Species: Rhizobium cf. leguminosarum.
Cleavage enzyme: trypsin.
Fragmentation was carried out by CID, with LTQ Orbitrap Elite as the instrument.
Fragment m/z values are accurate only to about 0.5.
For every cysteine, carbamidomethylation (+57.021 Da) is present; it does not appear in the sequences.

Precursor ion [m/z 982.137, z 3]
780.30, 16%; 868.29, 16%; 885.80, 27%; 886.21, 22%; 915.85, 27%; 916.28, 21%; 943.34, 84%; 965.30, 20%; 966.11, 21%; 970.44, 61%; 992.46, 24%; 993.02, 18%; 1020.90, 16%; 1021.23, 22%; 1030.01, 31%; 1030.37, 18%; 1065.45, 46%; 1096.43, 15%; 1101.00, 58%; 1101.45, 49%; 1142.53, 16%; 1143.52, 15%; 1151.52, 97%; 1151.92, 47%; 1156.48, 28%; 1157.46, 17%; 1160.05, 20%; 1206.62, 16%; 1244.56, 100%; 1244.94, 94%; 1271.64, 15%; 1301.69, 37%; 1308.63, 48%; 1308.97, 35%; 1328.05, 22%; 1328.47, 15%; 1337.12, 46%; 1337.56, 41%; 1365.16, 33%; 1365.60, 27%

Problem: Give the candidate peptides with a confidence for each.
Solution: QSLGAWTAAEVGAHFFDNVGNEQTAAPR
Confidence: near certain

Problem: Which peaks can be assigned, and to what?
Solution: y23^2 (1244.56); y22^2 or b22^2 (1151.52); y9 (943.34); y21^2 (1101.00); y25^2 (1308.63); y20^2 (1065.45); b26^2 (1337.12); b25^2 (1301.69); y26^2 (1365.16); y19^2 or b20^2 (1030.01); y11 (1156.48); y17^2 (915.85); b17-H2O^2 (885.80); b19-H2O^2 (992.46); y8 or b9 (886.21); b26-H2O^2 (1328.05); y18^2 (965.30); y11+i (1157.46); b9-H2O or y8-H2O (868.29); b22-H2O^2 or y22-H2O^2 (1142.53); b20-H2O^2 or y19-H2O^2 (1020.90); b23-H2O^2 (1206.62); b11-H2O (1096.43); y12 or y24-NH3^2 (1271.64)

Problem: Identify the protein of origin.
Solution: Pyrophosphate--fructose 6-phosphate 1-phosphotransferase (pfp, A0A179BY60, Rhizobium leguminosarum), residues 160 to 187; it is shared, with other genes numbering 2.